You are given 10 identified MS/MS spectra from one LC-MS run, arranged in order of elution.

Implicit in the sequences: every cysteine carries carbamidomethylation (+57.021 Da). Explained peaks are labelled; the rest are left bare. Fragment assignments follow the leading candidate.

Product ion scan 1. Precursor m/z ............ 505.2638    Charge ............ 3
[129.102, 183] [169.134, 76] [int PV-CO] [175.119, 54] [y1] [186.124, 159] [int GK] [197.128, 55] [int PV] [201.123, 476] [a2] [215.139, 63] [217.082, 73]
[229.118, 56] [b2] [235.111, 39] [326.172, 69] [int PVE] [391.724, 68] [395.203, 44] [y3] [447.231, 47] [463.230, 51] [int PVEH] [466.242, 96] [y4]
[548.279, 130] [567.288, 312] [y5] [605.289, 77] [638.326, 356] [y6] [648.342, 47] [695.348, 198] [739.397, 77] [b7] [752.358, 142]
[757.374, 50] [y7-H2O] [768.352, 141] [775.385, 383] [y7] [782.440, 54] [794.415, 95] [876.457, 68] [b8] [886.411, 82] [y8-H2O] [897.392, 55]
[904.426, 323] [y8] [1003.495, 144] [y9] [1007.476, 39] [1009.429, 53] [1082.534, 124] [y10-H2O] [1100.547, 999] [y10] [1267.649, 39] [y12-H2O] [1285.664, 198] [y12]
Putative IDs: {"DIGKPVEHATAYGR": 0.99}

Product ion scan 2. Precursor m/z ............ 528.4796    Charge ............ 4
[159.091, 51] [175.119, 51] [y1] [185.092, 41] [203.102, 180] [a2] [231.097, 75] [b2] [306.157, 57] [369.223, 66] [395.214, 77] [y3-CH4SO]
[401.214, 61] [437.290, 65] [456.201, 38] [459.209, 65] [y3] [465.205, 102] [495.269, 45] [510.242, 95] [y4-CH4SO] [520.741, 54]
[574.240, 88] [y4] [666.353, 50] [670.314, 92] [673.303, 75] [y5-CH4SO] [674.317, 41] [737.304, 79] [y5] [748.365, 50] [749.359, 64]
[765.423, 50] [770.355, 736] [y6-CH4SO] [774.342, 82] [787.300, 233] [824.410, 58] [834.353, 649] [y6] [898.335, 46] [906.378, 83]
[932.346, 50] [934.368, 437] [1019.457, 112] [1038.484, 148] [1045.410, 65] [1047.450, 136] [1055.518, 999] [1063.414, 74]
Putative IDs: {"TECEDRPEFIPYDHM(+15.99)R": 0.90}

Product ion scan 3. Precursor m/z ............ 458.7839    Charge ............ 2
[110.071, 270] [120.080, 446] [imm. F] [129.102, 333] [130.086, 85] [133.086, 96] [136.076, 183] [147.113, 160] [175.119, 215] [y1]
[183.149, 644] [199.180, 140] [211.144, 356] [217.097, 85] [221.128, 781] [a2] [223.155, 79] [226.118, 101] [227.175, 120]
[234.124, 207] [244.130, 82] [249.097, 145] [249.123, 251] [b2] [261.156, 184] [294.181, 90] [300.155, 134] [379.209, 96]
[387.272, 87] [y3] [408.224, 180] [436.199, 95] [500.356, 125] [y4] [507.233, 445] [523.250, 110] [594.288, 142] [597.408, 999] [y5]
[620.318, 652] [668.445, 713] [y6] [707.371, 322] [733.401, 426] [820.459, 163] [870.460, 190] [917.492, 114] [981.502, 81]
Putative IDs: {"TFAPLVLR": 0.99}

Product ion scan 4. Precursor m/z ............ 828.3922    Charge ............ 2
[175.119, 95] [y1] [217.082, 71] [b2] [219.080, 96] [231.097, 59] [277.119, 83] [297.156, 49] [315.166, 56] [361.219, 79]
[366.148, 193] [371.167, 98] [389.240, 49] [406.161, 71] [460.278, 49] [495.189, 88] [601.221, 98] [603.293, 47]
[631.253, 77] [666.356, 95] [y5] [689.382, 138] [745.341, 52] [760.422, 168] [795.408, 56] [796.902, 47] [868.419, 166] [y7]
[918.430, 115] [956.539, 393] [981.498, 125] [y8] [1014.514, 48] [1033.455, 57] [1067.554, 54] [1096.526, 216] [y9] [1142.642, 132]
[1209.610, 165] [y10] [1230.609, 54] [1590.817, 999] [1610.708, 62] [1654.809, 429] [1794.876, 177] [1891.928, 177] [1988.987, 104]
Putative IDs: {"TDTELDLSDYNTLR": 0.99}

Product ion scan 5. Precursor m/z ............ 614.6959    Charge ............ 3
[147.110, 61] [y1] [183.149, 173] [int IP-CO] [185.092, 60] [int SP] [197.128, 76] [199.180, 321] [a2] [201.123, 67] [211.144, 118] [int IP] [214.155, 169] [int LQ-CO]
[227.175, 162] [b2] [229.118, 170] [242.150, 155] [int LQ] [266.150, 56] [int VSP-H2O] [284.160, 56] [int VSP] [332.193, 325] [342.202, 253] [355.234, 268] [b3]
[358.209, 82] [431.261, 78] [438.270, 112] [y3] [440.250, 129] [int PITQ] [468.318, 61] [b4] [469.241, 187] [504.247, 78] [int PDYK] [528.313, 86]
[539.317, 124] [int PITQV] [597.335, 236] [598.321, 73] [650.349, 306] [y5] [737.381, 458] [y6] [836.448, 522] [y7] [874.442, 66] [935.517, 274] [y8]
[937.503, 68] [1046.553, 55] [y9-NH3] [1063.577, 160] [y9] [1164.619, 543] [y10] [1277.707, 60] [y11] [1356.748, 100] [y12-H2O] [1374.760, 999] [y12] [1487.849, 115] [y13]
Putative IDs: {"LLQIPITQVVSPDYKK": 0.99}

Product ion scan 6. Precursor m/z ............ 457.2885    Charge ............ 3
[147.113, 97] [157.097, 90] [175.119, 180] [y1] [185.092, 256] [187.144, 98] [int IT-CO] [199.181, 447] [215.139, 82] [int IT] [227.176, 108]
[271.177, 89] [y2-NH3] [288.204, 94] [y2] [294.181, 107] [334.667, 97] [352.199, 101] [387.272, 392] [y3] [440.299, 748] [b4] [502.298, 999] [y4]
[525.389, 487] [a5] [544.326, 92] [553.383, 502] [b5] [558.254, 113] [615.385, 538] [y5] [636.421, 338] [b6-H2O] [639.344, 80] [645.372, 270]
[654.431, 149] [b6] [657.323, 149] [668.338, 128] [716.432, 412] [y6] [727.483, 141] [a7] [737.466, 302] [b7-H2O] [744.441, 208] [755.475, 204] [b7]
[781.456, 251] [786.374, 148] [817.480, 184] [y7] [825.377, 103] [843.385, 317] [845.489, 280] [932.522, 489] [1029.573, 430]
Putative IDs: {"RLIGITTLDVIR": 0.99}
Looks chimeric with: LLDPSTVTHLFK, charge 3, m/z 457.59; its peaks: y1 147.11; b2 227.18; y2 294.18; y4 544.33; y5 645.37; y6 744.44; y7 845.49; y8 932.52; y9 1029.57

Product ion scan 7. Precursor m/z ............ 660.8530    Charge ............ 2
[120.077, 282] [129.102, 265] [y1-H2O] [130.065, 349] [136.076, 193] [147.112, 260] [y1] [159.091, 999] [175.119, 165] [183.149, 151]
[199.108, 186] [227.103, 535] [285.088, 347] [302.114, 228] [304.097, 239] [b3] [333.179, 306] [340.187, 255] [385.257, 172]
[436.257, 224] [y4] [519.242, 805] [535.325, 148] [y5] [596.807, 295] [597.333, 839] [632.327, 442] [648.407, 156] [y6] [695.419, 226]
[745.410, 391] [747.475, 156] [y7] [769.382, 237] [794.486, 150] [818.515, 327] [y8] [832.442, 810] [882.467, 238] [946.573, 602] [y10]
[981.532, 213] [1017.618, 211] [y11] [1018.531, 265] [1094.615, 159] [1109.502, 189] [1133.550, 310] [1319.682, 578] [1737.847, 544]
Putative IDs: {"GDMAGAAVIVAAFK": 0.99}
Looks chimeric with: WDWSLIGEGEK, charge 2, m/z 660.32; its peaks: b2 302.11; y3 333.18; y5 519.24; y6 632.33; y7 745.41; y8 832.44; y10 1133.55

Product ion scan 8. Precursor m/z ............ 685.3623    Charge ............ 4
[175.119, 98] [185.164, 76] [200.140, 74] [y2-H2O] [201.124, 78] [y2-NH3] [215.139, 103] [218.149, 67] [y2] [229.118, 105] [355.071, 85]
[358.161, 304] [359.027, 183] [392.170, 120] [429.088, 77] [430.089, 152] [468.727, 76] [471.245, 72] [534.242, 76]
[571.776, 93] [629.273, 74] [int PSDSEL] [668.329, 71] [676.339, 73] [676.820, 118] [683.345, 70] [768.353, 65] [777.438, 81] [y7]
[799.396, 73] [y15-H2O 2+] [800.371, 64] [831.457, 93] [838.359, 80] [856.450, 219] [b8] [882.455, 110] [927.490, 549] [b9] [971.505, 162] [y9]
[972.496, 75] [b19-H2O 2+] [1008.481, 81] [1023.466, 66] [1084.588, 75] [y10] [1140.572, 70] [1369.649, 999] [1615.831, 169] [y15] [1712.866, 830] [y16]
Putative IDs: {"KPIAMLSDAVPSDSELLGHMMIIAAK": 0.90}

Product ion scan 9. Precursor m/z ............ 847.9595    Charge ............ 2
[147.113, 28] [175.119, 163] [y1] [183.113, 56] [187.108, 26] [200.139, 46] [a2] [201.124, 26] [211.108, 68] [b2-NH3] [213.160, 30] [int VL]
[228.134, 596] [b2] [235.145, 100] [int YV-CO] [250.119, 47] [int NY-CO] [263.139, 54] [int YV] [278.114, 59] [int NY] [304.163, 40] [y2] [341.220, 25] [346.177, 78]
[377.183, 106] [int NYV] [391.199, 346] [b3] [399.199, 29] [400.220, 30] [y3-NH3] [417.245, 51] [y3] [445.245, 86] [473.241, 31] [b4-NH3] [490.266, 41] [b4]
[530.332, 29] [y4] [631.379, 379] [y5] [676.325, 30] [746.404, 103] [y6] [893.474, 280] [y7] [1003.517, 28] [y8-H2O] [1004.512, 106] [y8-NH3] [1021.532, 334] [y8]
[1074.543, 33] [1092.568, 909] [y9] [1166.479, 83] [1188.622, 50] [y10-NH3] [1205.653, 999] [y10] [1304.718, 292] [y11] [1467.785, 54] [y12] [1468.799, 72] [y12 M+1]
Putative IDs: {"LNYVLAQFDTILER": 0.99}

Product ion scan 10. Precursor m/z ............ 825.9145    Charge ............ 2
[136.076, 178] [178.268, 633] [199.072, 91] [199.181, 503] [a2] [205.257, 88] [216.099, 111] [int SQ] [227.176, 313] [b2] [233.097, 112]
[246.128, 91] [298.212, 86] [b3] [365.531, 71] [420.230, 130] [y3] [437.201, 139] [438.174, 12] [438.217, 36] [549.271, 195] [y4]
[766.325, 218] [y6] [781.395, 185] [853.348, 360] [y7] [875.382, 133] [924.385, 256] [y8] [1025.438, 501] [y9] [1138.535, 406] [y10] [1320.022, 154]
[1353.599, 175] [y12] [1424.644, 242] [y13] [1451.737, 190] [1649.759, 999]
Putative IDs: {"IIASQLTASGCECIK": 0.99}

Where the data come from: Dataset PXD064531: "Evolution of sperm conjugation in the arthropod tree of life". Sample conditions: organism: Cuerna striata; material: spermatostyles (pooled from several males); extract: SDS-PAGE gel slice, in-gel tryptic digest; fraction: gel slice 4. The protease here was trypsin. Recorded on Orbitrap Fusion Lumos.